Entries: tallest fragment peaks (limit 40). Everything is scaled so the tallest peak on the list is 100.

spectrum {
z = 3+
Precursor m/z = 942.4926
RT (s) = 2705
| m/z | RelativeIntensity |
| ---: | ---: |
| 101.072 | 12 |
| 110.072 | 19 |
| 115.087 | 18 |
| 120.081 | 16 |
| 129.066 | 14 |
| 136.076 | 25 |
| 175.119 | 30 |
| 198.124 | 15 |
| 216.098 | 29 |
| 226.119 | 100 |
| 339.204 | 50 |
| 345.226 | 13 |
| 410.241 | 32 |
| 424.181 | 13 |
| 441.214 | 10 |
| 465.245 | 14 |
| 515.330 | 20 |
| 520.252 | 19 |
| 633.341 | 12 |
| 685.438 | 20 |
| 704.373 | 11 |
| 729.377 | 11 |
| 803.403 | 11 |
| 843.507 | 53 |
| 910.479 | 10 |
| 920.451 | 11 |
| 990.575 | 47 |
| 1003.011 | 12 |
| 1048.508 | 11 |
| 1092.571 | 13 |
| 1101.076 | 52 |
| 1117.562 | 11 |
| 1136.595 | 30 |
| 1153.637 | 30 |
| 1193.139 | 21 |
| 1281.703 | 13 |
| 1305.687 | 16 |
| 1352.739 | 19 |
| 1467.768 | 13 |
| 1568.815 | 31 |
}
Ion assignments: y1 +R 175.119, y3 +AV 345.226, y5 +GI 515.330, y7 +GL 685.438, y9 +GT 843.507, y10 +F 990.575, y11 +Y 1153.637, y12 +Q 1281.703, y13 +A 1352.739, y14 +D 1467.768, y15 +T 1568.815, y19(2+) 1003.011, y21(2+) +PV 1101.076, y22(2+) +A 1136.595, y23(2+) +L 1193.139, y25(2+) +PQ 1305.687, b2 +TN 216.098, b4 +PQ 441.214, y21-17(2+) 1092.571, b4-17 424.181, b7-18 704.373, internal PQ-28 198.124, internal PQ 226.119, internal PQL 339.204, internal PQLA 410.241, internal PVGEH 520.252, internal PVGEHI 633.341, Imm-Q 101.072, Imm-H 110.072, Imm-F 120.081, Imm-Y 136.076
Candidate sequences:
#1 TNPQLAPVGEHITDAQYFGTGLGIAVR (confident)
PTMs: none
Theoretical neutral mass: 2824.4508 Da
Backbone bonds with an ion: 16 of 26
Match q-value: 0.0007

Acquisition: Peptides were produced with trypsin as the protease. The measurements were made on Q Exactive.